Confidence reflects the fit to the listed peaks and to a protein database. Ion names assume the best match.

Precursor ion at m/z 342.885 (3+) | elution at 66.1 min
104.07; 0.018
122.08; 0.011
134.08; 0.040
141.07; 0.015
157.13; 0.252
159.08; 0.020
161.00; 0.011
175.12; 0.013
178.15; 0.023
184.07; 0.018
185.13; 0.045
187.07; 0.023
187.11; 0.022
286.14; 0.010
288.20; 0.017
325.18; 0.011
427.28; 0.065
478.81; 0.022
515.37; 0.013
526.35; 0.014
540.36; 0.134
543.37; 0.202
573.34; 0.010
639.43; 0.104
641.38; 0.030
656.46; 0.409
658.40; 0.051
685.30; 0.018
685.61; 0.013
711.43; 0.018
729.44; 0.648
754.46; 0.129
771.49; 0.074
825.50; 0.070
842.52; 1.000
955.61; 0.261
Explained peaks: 288.20 is y(2), 656.46 is y(5), 771.49 is y(6), 842.52 is y(7), 955.61 is y(8), 185.13 is b(2), 427.28 is y(3)-NH3, 540.36 is y(4)-NH3, 639.43 is y(5)-NH3, 754.46 is y(6)-NH3, 825.50 is y(7)-NH3, 157.13 is a(2), 159.08 is internal-AD-CO, 187.07 is internal-AD, 286.14 is internal-ADV
Candidate peptides:
1. ALADVLRRL (confident)
Modifications: none
Elemental formula: C45H83N15O12
Theoretical neutral mass: 1025.6346 Da
Explained intensity: 68%
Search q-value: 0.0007
Protein match: Echinoderm microtubule-associated protein-like 4 (EML4, Q9HC35)
Position in protein: 44-52
Neutral mass: 1025.633 Da

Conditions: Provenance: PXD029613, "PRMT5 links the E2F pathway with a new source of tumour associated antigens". Sample species: Homo sapiens. HLA class I complexes immunoprecipitated with W6/32 antibody, eluted with acetic acid, peptides separated on ProSwift RP-1S into two pooled fractions (even/odd), label-free, Orbitrap Fusion Lumos. Conditions of this sample: strain: HCT116; material: colon cancer cells. Prep note: protease digestion skipped. Data acquired on Orbitrap Fusion Lumos.